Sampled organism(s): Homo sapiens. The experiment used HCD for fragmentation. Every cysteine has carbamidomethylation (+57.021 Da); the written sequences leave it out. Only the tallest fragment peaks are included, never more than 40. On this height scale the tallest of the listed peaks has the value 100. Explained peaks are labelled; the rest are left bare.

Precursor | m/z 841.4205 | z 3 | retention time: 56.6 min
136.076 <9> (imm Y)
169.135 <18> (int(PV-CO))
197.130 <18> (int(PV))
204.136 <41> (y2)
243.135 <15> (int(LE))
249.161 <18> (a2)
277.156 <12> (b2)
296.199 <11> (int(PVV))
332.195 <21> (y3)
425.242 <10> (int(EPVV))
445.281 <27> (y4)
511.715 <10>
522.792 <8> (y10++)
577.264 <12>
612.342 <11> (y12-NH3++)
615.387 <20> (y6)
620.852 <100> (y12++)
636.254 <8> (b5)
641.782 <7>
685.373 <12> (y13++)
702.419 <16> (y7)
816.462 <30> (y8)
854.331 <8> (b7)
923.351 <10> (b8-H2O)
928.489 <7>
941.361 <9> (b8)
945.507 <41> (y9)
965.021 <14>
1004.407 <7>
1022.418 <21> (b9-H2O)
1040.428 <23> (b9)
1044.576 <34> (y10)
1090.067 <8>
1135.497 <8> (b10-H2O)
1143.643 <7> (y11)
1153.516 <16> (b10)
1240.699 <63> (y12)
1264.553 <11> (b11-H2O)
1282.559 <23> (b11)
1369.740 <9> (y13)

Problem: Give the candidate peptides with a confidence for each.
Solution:
  YLEDDSMSVIEPVVENSGILQGK (confidence 0.99)

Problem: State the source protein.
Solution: EF-hand domain-containing protein 1 (EFHC1, Q5JVL4), residues 125 to 147.

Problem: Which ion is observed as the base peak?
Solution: m/z 620.852 = y12++; the last 12 residues (PVVENSGILQGK), charge 2+.

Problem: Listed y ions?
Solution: y2, y3, y4, y6, y7, y8, y9, y10, y11, y12 and y13.

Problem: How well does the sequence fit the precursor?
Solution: Calculation gives m/z 841.4159, hence an error of +5.5 ppm.